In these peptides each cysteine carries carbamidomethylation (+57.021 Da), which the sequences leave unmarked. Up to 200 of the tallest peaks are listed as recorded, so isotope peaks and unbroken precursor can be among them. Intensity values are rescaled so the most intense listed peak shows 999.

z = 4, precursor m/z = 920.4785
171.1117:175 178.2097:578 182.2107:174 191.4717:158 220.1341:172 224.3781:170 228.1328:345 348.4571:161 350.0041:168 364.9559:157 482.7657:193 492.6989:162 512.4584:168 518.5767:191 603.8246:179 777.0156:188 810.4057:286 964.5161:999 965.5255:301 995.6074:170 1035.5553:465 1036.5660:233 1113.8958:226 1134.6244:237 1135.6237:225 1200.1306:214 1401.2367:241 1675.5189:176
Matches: {"GLGLSDTAYAFLAGILDHACALQSVVAPTVNSYKR": 0.60, "none of these": 0.40}
Measured neutral mass: 3677.885 Da
Peak labels:
171.1117  b(2)
228.1328  b(3)
482.7657  y(8)^2
964.5161  y(8)
965.5255  y(8) 13C
1035.5553  y(9)
1036.5660  y(9) 13C
1134.6244  y(10)
1135.6237  y(10) 13C
1200.1306  y(22)^2
1401.2367  y(26)^2

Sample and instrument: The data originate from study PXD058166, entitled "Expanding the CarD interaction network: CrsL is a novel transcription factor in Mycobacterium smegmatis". The sample analysed here came from Mycolicibacterium smegmatis. The peptides come from proteins digested with trypsin. Measured on Orbitrap Fusion Lumos (HCD).